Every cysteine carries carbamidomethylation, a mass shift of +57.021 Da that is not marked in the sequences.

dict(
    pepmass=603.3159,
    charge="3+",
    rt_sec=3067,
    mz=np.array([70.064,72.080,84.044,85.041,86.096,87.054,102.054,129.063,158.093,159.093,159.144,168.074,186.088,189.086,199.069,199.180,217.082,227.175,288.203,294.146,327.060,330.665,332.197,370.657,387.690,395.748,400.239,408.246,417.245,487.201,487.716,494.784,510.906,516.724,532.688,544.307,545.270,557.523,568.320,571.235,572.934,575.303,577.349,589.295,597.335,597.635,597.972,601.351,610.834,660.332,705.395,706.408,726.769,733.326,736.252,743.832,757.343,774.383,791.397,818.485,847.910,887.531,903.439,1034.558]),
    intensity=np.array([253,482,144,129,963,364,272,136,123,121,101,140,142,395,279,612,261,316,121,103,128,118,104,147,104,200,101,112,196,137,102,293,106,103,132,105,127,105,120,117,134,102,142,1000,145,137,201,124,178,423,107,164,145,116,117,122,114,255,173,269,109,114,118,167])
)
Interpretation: LLVGHGAGISENAGDELR
How sure: confident, 99%
Mods: none
Formula: C76H126N24O27
Calculated monoisotopic mass: 1806.9224 Da
Precursor error: +1.9 ppm
Neutral mass: 1806.926 Da
Peak annotations: 72.080 [V immonium]; 84.044 [E-H2O immonium]; 86.096 [L/I immonium]; 87.054 [N immonium]; 102.054 [E immonium]; 158.093 [y1-NH3]; 186.088 [internal-NA]; 189.086 [internal-SE-CO]; 199.180 [a2]; 217.082 [internal-SE]; 227.175 [b2]; 288.203 [y2]; 330.665 [y6²⁺]; 387.690 [y7²⁺]; 417.245 [y3]; 577.349 [b6]; 589.295 [y5]; 597.635 [precursor-NH3³⁺]; 597.972 [precursor-NH3³⁺ 13C]; 660.332 [y6]; 705.395 [b8]; 733.326 [y15-NH3²⁺]; 757.343 [y7-NH3]; 774.383 [y7]; 791.397 [y16²⁺]; 818.485 [b9]; 847.910 [y17²⁺]; 1034.558 [b11]

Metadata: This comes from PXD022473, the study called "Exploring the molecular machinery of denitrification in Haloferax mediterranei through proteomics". Origin (species): Haloferax mediterranei ATCC 33500. Sample conditions: strain: R-4 (ATCC 33500); material: membrane fraction (detergent micelles); genotype: wild type; treatment: anaerobic with 50 mM nitrate (denitrifying); time: 6 days anaerobic incubation; medium: 20% salt water with 0.5% yeast extract; extract: Triton X-100 solubilised membrane proteins; method: reversed-phase peptide LC, positive ESI QTOF, Auto MS/MS. Protein cleavage by trypsin. How were the ions fragmented? By CID.